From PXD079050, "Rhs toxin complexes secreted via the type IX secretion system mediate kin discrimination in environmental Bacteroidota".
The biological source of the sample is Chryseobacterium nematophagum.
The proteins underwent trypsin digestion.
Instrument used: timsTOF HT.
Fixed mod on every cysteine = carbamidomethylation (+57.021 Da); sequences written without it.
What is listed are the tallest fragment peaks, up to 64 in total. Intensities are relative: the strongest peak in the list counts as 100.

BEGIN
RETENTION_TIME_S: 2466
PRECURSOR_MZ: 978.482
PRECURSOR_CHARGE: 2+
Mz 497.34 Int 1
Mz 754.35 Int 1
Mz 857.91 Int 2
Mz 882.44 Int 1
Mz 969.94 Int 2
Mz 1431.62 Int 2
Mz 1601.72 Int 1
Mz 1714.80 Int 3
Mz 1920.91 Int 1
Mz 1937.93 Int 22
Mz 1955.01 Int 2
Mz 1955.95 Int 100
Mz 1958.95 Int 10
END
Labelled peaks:
754.35,y6+
882.44,y7+
1431.62,y12+
1601.72,y14+
1714.80,y15+
857.91,y15++
1955.95,parent+
Plausible peptides:
1) QIIGLSMDTDKNSYTNR: fairly confident, 90%
Formula: C81H134N24O30S | Monoisotopic mass: 1954.9418 Da | Matched intensity: 74% | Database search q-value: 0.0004 | Protein's organism: Chryseobacterium nematophagum | Precursor neutral mass: 1954.949 Da | Specificity: one end was not made by the enzyme